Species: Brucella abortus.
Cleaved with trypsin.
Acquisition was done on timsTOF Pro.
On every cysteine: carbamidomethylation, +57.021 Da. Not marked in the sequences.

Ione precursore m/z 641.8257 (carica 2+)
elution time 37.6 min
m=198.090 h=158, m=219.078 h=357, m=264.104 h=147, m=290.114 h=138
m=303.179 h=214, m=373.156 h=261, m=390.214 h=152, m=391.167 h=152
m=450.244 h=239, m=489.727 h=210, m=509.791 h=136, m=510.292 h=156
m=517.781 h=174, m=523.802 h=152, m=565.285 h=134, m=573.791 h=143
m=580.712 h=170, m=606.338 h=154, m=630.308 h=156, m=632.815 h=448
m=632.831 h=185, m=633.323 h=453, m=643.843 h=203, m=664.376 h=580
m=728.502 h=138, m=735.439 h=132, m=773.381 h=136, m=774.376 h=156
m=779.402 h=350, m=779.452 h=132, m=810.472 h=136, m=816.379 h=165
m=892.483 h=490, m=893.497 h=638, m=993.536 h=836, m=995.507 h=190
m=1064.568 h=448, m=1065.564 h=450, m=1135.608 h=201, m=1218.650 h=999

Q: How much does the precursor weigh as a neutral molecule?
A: Multiplying (m/z − 1.00728) by 2 gives a neutral mass of 1281.637 Da.

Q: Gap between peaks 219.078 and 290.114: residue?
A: A gap of 71.036 fits alanine (A), residue mass 71.037.

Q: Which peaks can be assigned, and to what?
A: 303.179 -> y_2 +QR | 450.244 -> y_3 +F | 664.376 -> y_5 +TI | 779.402 -> y_6 +D | 892.483 -> y_7 +L | 993.536 -> y_8 +T | 1064.568 -> y_9 +A | 1135.608 -> y_10 +A | 219.078 -> b_2 +M(ox)A | 290.114 -> b_3 +A | 391.167 -> b_4 +T | 373.156 -> b_4-H2O | 632.815 -> precursor-H2O^2 | 633.323 -> precursor-NH3^2 | 1065.564 -> y_9 M+1

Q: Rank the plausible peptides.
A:
  M(ox)AATLDTIFQR: 99%

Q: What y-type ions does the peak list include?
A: y2, y3, y5, y6, y7, y8, y9 and y10.

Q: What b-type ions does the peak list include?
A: b2, b3 and b4.